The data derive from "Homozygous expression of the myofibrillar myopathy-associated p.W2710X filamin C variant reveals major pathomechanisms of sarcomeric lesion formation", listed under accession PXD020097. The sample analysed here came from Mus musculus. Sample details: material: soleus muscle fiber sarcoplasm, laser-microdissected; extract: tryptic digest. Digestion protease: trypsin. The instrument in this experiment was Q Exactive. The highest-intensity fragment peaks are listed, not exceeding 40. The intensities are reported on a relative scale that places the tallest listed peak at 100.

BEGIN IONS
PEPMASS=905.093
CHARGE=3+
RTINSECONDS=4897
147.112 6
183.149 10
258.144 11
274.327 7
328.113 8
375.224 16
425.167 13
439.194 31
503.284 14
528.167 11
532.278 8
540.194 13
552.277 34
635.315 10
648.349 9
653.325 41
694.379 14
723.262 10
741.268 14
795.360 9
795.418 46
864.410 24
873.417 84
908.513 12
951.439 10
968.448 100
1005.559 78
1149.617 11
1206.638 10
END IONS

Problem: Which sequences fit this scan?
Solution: DSVHLTWEPPDDDGGSPLTGYVVEK
P(correct): 99%

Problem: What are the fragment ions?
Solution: y1 = 147.112; y3 = 375.224; y6 = 694.379; y7 = 795.418; y8 = 908.513; y9 = 1005.559; y9++ = 503.284; y11 = 1149.617; y12 = 1206.638; y17++ = 873.417; b4 = 439.194; b5 = 552.277; b6 = 653.325; b8 = 968.448; y2-H2O = 258.144; y17-H2O++ = 864.410; b6-H2O = 635.315; internal-PDD = 328.113; internal-PPDD = 425.167; internal-PLTGY = 532.278; internal-PPDDD = 540.194

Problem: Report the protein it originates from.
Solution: Titin (Ttn, A2ASS6), residues 15291 to 15315.

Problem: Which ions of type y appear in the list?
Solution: y1, y3, y6, y7, y8, y9, y11, y12 and y17.

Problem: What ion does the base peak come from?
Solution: Ion: b8. m/z: 968.448. Corresponds to the first 8 residues (DSVHLTWE), charge 1+.